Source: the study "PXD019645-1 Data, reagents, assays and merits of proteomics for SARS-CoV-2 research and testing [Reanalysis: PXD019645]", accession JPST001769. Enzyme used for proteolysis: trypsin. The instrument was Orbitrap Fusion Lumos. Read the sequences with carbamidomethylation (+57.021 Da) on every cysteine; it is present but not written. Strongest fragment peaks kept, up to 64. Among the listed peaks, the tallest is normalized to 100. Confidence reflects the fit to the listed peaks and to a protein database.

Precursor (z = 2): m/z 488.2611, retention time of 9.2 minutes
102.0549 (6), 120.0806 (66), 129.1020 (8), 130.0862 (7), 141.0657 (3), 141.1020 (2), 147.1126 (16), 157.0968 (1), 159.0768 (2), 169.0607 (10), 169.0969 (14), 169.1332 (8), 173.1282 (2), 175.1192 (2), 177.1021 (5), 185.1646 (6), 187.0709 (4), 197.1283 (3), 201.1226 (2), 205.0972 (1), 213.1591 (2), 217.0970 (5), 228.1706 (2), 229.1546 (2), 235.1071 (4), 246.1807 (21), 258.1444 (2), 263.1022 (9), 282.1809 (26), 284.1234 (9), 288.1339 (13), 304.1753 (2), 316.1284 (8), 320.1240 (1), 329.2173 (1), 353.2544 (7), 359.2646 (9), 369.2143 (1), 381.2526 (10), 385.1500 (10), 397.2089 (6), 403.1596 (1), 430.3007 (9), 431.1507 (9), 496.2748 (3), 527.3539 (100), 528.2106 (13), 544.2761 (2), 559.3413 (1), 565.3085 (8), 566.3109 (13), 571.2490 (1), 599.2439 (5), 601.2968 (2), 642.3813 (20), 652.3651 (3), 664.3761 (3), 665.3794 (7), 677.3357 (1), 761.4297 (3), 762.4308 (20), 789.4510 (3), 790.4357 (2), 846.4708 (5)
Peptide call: EGFDPAIVK [0.99]
Theoretical neutral mass: 974.5073 Da
Mass error: +0.4 ppm
Matched intensity: 74%
Cleavages seen: 8 of 8
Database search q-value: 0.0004
Neutral mass: 974.508 Da
Order not fixed by the main ion series: none
Peak labels: 147.11 = y1 | 246.18 = y2 | 359.26 = y3 | 430.30 = y4 | 527.35 = y5 | 642.38 = y6 | 789.45 = y7 | 846.47 = y8 | 187.07 = b2 | 129.10 = y1-H2O | 130.09 = y1-NH3 | 228.17 = y2-H2O | 229.15 = y2-NH3 | 169.06 = b2-H2O | 316.13 = b3-H2O | 431.15 = b4-H2O | 528.21 = b5-H2O | 599.24 = b6-H2O | 102.05 = a1 | 159.08 = a2 | 141.10 = int(PA-CO) | 169.10 = int(PA) | 177.10 = int(GF-CO) | 185.16 = int(IV-CO) | 205.10 = int(GF) | 213.16 = int(IV) | 235.11 = int(FD-CO) | 263.10 = int(FD) | 282.18 = int(PAI) | 284.12 = int(DPA) | 320.12 = int(GFD) | 397.21 = int(DPAI) | 120.08 = immonium F